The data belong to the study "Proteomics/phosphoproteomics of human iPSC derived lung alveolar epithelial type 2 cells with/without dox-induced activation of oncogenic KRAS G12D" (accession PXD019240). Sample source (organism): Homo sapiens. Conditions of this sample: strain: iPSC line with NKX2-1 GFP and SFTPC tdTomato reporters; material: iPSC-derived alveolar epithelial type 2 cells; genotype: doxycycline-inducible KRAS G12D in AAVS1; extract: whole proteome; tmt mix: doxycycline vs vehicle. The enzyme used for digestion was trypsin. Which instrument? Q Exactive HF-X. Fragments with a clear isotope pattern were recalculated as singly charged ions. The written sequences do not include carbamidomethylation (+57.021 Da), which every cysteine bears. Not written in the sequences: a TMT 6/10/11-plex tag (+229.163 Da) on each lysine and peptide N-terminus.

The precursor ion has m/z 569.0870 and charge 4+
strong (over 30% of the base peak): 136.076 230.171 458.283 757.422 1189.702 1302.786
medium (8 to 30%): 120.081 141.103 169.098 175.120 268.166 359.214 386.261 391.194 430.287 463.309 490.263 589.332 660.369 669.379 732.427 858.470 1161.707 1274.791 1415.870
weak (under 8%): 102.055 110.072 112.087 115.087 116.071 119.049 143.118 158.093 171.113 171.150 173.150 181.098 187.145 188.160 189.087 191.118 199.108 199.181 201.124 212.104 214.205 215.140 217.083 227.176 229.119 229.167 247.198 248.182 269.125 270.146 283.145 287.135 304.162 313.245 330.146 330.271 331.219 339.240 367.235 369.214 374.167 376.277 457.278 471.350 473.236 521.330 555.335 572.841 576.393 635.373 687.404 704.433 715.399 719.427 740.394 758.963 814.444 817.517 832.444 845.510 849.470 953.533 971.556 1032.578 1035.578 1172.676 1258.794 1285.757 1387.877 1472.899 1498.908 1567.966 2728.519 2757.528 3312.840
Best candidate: EVPNYKLITPAVVSER
Est. probability: 99%
Mods: only the fixed ones
Precursor mass error: -0.3 ppm
Cleavages seen: 15 of 15
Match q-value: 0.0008
Protein match: Small ribosomal subunit protein eS25 (RPS25, P62851)
Location: 61-76
Precursor neutral mass: 2272.319 Da
Explained peaks: 175.120 (y1), 304.162 (y2), 391.194 (y3), 490.263 (y4), 589.332 (y5), 660.369 (y6), 757.422 (y7), 858.470 (y8), 971.556 (y9), 359.214 (b1), 458.283 (b2), 555.335 (b3), 669.379 (b4), 832.444 (b5), 1189.702 (b6), 1302.786 (b7), 1415.870 (b8), 758.963 (b9²⁺), 158.093 (y1-NH3), 287.135 (y2-NH3), 374.167 (y3-NH3), 473.236 (y4-NH3), 740.394 (y7-NH3), 1172.676 (b6-NH3), 1285.757 (b7-NH3), 1498.908 (b9-H2O), 331.219 (a1), 430.287 (a2), 1161.707 (a6), 1274.791 (a7), 1387.877 (a8), 141.103 (internal PA-CO), 143.118 (internal AV-CO), 169.098 (internal PA), 171.113 (internal AV), 181.098 (internal TP-H2O), 187.145 (internal IT-CO), 189.087 (internal SE-CO), 199.108 (internal TP), 199.181 (internal LI-CO), 212.104 (internal PN), 215.140 (internal IT), 217.083 (internal SE), 227.176 (internal LI), 268.166 (internal PAV), 270.146 (internal TPA), 367.235 (internal PAVV), 369.214 (internal TPAV), 471.350 (internal KL), 521.330 (internal YK), 635.373 (internal NYK), 732.427 (internal PNYK), 845.510 (internal PNYKL), 102.055 (Imm-E), 112.087 (Imm-R-NH3), 136.076 (Imm-Y), 230.171 (tag ion)